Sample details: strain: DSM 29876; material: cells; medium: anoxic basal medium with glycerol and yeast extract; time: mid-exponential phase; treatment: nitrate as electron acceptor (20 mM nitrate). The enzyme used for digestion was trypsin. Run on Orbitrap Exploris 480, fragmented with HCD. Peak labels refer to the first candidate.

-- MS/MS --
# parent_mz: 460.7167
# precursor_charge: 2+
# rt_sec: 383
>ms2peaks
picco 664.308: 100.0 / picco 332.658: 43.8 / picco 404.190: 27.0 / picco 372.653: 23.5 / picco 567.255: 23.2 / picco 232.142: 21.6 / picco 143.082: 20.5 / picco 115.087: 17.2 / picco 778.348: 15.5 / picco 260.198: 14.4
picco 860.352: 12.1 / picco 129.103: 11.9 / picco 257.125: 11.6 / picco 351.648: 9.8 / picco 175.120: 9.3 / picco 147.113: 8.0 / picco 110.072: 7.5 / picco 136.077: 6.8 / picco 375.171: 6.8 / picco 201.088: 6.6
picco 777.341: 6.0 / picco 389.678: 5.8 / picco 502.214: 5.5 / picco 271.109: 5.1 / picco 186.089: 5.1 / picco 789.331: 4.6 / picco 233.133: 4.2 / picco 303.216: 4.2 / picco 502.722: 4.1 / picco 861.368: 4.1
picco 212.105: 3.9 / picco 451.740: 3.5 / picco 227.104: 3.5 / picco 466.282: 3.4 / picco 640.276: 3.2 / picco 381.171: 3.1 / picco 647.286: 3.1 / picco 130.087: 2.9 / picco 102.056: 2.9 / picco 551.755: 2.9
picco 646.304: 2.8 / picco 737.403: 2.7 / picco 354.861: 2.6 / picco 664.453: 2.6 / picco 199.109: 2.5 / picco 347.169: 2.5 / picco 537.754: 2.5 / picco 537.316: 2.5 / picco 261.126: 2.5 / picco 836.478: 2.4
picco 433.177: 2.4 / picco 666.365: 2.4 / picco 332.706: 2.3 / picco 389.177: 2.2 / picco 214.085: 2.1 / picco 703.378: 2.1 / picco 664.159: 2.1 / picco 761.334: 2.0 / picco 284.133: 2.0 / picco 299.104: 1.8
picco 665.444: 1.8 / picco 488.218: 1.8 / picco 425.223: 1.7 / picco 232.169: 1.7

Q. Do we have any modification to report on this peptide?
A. None to report.

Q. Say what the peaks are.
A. 115.09 = a2, 136.08 = imm Y, 143.08 = b2, 175.12 = y1, 186.09 = internal AN, 212.11 = internal NP, 232.14 = y2, 257.13 = b3, 261.13 = internal PY, 284.13 = y5 2+, 332.66 = y6 2+, 347.17 = y3, 375.17 = internal NPY, 381.17 = y7-NH3 2+, 389.68 = y7 2+, 404.19 = y4, 433.18 = internal PYGD, 567.26 = y5, 646.30 = y6-H2O, 647.29 = y6-NH3, 664.31 = y6, 778.35 = y7

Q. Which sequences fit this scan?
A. AANPYGDGR
ID confidence: 99%
Alternatives: nothing close

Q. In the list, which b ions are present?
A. b2 and b3.

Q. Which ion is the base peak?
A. mz=664.308; ion=y6; description=the last 6 residues (PYGDGR), charge 1+

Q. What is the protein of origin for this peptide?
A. UDP-N-acetylglucosamine 2-epimerase (non-hydrolyzing) (DEACI_0363, A0A8S0XAE5), residues 353 to 361.